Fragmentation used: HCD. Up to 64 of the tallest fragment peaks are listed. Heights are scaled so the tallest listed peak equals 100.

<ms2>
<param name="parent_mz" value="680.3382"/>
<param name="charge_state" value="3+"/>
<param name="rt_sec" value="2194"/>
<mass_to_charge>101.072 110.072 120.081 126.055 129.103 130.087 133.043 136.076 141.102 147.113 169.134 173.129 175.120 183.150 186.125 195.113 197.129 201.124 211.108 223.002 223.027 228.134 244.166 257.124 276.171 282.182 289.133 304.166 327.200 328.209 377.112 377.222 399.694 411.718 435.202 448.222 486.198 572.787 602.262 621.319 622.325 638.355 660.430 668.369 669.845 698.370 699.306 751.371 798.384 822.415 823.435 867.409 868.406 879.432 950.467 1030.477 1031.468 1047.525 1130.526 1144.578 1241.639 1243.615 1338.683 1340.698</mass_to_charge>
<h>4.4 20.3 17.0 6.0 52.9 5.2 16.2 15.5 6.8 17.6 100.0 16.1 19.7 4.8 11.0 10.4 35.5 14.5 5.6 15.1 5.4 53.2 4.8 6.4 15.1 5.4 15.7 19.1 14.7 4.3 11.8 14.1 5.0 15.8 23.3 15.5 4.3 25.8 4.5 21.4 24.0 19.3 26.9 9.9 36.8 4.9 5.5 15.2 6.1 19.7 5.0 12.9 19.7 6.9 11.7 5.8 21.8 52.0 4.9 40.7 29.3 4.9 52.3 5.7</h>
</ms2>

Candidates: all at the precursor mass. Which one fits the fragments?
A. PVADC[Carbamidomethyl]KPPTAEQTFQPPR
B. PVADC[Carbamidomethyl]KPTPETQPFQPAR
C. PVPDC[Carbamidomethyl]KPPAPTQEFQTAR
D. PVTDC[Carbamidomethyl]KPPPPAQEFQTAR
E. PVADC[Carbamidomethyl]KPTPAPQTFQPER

PVTDC[Carbamidomethyl]KPPPPAQEFQTAR (D). Count of matched b and y ions: 2 for A, 2 for B, 5 for C, 15 for D and 3 for E.

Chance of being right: 99%
Peak assignments: 101.072 is imm. Q, 120.081 is imm. F, 133.043 is imm. C(cam), 169.134 is a2, 173.129 is internal-VT-CO, 175.120 is y1, 195.113 is internal-PP, 197.129 is b2, 201.124 is internal-VT, 289.133 is internal-C[Carbamidomethyl]K, 377.112 is internal-TDC[Carbamidomethyl], 399.694 is b7++, 448.222 is b8++, 572.787 is y10++, 621.319 is y11++, 669.845 is y12++, 751.371 is y6, 798.384 is b7, 879.432 is y7, 950.467 is y8, 1047.525 is y9, 1144.578 is y10, 1241.639 is y11, 1338.683 is y12